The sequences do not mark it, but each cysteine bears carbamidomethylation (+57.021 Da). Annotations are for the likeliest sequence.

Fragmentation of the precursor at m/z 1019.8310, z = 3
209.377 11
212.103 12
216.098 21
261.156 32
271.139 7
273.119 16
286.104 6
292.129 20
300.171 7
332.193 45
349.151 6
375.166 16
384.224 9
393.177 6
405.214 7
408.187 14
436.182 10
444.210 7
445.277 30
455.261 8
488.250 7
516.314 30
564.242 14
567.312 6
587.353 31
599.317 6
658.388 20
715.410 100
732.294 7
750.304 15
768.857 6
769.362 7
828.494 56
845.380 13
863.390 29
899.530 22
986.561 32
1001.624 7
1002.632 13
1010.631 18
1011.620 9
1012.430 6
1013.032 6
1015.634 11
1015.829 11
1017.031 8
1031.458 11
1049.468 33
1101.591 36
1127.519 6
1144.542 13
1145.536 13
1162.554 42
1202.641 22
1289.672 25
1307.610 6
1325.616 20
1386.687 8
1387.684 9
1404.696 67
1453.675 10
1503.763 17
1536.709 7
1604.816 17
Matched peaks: y2 at 261.156 | y3 at 332.193 | y4 at 445.277 | y5 at 516.314 | y6 at 587.353 | y7 at 658.388 | y8 at 715.410 | y9 at 828.494 | y10 at 899.530 | y11 at 986.561 | y12 at 1101.591 | y13 at 1202.641 | y14 at 1289.672 | y15 at 1404.696 | y16 at 1503.763 | y17 at 1604.816 | b2 at 216.098 | b3 at 273.119 | b4 at 436.182 | b5 at 564.242 | b7 at 750.304 | b8 at 863.390 | b9 at 1049.468 | b10 at 1162.554 | b11 at 1325.616 | b12 at 1453.675 | y15-18 at 1386.687 | b7-18 at 732.294 | b8-18 at 845.380 | b9-18 at 1031.458 | b10-18 at 1144.542 | b10-17 at 1145.536 | b11-18 at 1307.610 | b13-18 at 1536.709 | a4 at 408.187 | internal GAAA at 271.139 | internal YQ at 292.129 | internal LW at 300.171 | internal QGY at 349.151 | internal YQT-18 at 375.166 | internal YQT at 393.177 | internal LYQ at 405.214 | internal QTVD at 444.210 | y15-18 M+1 at 1387.684
Peptide call: SQGYQN(+0.98)ALWLYQTVDSTDSALGAAALANK (0.95)
Calculated mass: 3056.4727 Da
Precursor mass error: -0.5 ppm
Intensity explained: 85%
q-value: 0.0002
Organism: Synechocystis sp.
Neutral mass: 3056.471 Da

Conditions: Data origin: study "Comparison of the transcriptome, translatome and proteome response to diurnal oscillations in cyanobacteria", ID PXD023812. Organism: Synechocystis sp. PCC 6803 substr. GT-I. Enzyme used for proteolysis: trypsin. Mass spectrometer: Q Exactive HF. Fragmentation method: HCD.